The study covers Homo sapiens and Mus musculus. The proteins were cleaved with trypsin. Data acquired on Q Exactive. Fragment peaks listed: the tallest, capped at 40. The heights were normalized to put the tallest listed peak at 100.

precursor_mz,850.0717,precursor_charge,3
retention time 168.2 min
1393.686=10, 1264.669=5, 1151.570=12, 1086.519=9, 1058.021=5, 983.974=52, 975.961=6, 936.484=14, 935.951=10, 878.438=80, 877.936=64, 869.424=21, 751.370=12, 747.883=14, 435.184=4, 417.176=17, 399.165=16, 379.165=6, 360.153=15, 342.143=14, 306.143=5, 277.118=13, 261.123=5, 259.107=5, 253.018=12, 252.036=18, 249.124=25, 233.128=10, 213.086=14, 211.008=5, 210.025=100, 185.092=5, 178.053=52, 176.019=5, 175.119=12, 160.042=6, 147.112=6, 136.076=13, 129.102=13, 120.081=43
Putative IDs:
- EFTGFPDPYTELNTGKGEGVAYR (near certain, 99%)
Elemental formula: C115H166N28O38
Calculated mass: 2547.1918 Da
Error: +0.6 ppm
Bonds covered: 11 of 22
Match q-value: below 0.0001
Protein: Dysferlin (DYSF, O75923)
Residues: 531-553
Measured neutral mass: 2547.193 Da
Annotated peaks: [(878.438, "y16^2+ iso1"), (877.936, "y16^2+"), (983.974, "y18^2+"), (120.081, "imm. F"), (249.124, "a2"), (869.424, "y16-NH3^2+"), (417.176, "b4-H2O"), (360.153, "b3-H2O"), (747.883, "y14^2+"), (936.484, "y9"), (213.086, "internal-PD"), (277.118, "b2"), (136.076, "imm. Y"), (1151.570, "y11"), (751.370, "y7"), (175.119, "y1"), (233.128, "internal-PY-CO"), (1393.686, "y13"), (259.107, "b2-H2O"), (1264.669, "y12"), (185.092, "internal-PD-CO"), (306.143, "internal-FTG"), (261.123, "internal-PY"), (435.184, "b4")]